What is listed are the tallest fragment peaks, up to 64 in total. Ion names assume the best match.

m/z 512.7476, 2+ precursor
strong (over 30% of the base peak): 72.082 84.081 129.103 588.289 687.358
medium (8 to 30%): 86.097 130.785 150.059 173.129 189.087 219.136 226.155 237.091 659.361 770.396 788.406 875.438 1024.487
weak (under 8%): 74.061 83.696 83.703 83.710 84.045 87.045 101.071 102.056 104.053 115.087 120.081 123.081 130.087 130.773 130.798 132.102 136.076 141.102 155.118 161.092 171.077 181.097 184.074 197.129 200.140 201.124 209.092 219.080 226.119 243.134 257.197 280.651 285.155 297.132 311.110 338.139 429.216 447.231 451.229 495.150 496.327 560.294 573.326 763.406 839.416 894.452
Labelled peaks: {"y1": 150.06, "y2": 237.09, "y3": 338.14, "b2": 209.09, "b5": 451.23, "b5++": 226.12, "b6": 588.29, "b7": 687.36, "b8": 788.41, "b9": 875.44, "y2-H2O": 219.08, "b8-H2O": 770.40, "b9-H2O++": 429.22, "a1": 84.05, "a2": 181.10, "a6": 560.29, "a7": 659.36, "precursor": 1024.49, "internal TS-CO": 161.09, "internal TS-H2O": 171.08, "internal VT-CO": 173.13, "internal TS": 189.09, "internal VT": 201.12, "internal PK": 226.16, "imm(V)": 72.08, "imm(T)": 74.06, "imm(K-NH3)": 84.08, "imm(Q)": 101.07, "imm(M)": 104.05}
Proposed sequence: (pyro)-QPKGGHVTSM, near certain
Elemental formula: C43H69N13O14S
Monoisotopic mass: 1023.4808 Da
Precursor error: -0.1 ppm
Explained intensity: 63%
Bonds covered: 6 of 9
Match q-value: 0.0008
Protein: Histone-lysine N-methyltransferase 2D (KMT2D, O14686)
Neutral mass: 1023.481 Da

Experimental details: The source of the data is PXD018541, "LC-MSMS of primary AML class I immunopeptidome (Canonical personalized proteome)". Material from Homo sapiens was analysed. About 98 million thawed leukemic blasts were snap-frozen. MHC class I peptides were immunopurified and analysed by label-free LC-MS/MS on a Q Exactive HF, mostly in two technical replicates per sample. Experimental condition: material: leukemic blasts; clinical group: acute myeloid leukemia; extract: MHC class I peptides. Undigested sample; no protease applied. Measured on Q Exactive HF.